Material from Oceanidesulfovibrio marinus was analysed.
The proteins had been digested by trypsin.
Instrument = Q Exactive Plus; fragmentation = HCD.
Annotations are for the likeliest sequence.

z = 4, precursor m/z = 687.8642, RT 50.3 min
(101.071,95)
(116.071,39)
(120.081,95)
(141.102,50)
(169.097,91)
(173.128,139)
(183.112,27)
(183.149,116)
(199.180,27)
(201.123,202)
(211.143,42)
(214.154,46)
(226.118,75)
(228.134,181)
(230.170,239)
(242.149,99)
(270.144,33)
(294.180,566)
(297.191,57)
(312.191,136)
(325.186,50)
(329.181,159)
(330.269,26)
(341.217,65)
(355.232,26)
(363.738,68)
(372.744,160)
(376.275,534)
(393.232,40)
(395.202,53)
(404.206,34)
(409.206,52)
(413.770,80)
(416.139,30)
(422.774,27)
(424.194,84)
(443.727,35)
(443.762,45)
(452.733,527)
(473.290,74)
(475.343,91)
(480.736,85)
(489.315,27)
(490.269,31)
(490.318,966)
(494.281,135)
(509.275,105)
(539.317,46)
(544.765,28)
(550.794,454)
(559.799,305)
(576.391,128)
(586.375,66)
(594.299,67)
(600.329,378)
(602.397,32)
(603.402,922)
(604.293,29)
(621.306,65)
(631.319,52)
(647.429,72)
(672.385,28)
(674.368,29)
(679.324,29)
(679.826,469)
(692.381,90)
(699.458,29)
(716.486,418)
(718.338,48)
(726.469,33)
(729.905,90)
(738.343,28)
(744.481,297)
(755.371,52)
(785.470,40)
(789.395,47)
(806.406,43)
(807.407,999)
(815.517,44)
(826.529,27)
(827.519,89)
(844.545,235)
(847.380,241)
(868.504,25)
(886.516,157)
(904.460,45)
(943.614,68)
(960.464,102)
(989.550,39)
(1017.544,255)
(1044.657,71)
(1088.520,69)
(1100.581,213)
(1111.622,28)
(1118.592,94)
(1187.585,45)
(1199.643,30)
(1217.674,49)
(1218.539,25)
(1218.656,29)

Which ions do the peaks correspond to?
- 101.07: Q immonium
- 120.08: F immonium
- 230.17: tag ion
- 363.74: y5-H2O++
- 372.74: y5++
- 376.28: y1
- 475.34: y2
- 576.39: y3
- 604.29: b3
- 647.43: y4
- 718.34: b4
- 726.47: y5-H2O
- 744.48: y5
- 815.52: y6
- 847.38: b5
- 960.46: b6
- 1088.52: b7
- 1187.59: b8

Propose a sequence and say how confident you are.
(tmt)-QDMNEIQVLADNDFAAPATVK(tmt)
Est. probability: 0.99
Lower-ranked matches: nothing close
Another precursor seems to contribute: (tmt)-YTPTDPITVQLLNK(tmt), charge 3, m/z 687.74; its peaks: y2 490.32, b2 494.28, y3 603.40, b4 692.38, y4 716.49, b5 807.41, y5 844.55, b6 904.46, y6 943.61, b7 1017.54, y7 1044.66, b8 1118.59